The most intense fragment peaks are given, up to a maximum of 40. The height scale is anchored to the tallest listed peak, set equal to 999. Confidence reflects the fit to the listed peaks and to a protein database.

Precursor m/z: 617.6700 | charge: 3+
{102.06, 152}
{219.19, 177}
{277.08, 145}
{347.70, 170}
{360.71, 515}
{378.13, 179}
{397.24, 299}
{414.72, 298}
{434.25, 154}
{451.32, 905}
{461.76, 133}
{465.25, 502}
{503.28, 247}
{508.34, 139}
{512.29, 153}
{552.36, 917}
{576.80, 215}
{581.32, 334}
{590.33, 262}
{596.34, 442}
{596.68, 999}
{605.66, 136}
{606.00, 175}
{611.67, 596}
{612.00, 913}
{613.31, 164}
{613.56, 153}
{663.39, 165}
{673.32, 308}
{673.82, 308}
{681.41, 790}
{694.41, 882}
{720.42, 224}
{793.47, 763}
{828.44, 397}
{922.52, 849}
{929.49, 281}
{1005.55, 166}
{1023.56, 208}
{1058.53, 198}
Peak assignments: 451.32 -> y1 +K(+304.21); 552.36 -> y2 +T; 681.41 -> y3 +E; 828.44 -> y4 +M(+15.99); 414.72 -> y4++; 929.49 -> y5 +T; 465.25 -> y5++; 1058.53 -> y6 +E; 434.25 -> b1 +(+304.21)-E; 581.32 -> b2 +F; 694.41 -> b3 +L; 793.47 -> b4 +V; 922.52 -> b5 +E; 1023.56 -> b6 +T; 663.39 -> y3-H2O; 1005.55 -> b6-H2O; 596.34 -> precursor-CH4SO+++; 611.67 -> precursor-H2O+++; 277.08 -> M(+15.99)E internal; 378.13 -> ETM(+15.99) internal; 102.06 -> imm E; 612.00 -> precursor-H2O+++ isotope
Suggested sequence: (+304.21)-EFLVETM(+15.99)ETK(+304.21)
Confidence: 99%
Other possibilities: -
PTMs: an iTRAQ 8-plex tag on the N-terminus, oxidation on M7 and an iTRAQ 8-plex tag on K10; Elemental formula: C68[13C]14H135N17[15N]2O26S; Matched intensity: 68%; Cleavages seen: 9 of 9; From protein: Uncharacterized protein (PHATR_21135, B5Y3Y0); Residues: 159-168; Protein's organism: Phaeodactylum tricornutum; Observed mass: 1849.988 Da; Order not fixed by the main ion series: none

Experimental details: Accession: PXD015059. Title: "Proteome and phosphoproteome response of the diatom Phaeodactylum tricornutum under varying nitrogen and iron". Origin (species): Phaeodactylum tricornutum. Trypsin digestion, iTRAQ 8-plex labelling, fractionation, IMAC phosphopeptide enrichment for phospho runs, LC-MS/MS on LTQ Orbitrap Velos or Velos Pro. Recorded for this sample: material: cells. The protease used was trypsin. The instrument was LTQ Orbitrap Velos.